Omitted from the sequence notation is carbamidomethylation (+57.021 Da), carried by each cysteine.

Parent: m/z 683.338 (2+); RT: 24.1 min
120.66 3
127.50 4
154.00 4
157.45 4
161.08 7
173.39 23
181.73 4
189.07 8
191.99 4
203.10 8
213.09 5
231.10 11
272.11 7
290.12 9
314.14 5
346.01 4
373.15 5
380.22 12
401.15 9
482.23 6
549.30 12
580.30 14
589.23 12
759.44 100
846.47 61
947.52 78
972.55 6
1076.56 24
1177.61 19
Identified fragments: 549.30 y5, 759.44 y7 +PI, 380.22 y7++, 846.47 y8 +S, 947.52 y9 +T, 1076.56 y10 +E, 1177.61 y11 +T, 189.07 b2 +GM, 290.12 b3 +T, 580.30 y11-H2O++, 272.11 b3-H2O, 401.15 b4-H2O, 589.23 b6-H2O, 161.08 a2, 203.10 int(TT), 213.09 int(TE-H2O), 231.10 int(TE)
Proposed sequence: GMTETSPIATTTR (0.99)
Modifications: none
From protein: Long-chain-fatty-acid--CoA ligase (FEAC_00250, A0A0D8FY06)
Position in protein: 317-329
Species: Ferrimicrobium acidiphilum
Observed mass: 1364.661 Da
Peptide ends: one end was not made by the enzyme

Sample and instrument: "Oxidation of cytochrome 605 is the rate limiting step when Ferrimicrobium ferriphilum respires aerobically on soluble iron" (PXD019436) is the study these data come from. Sample source (organism): Ferrimicrobium acidiphilum DSM 19497. The sample: run type: fraction series; strain: DSM 19497; material: cells; fraction: basic reverse phase fraction 05. For digestion, trypsin was used. Measured on Orbitrap Fusion (HCD).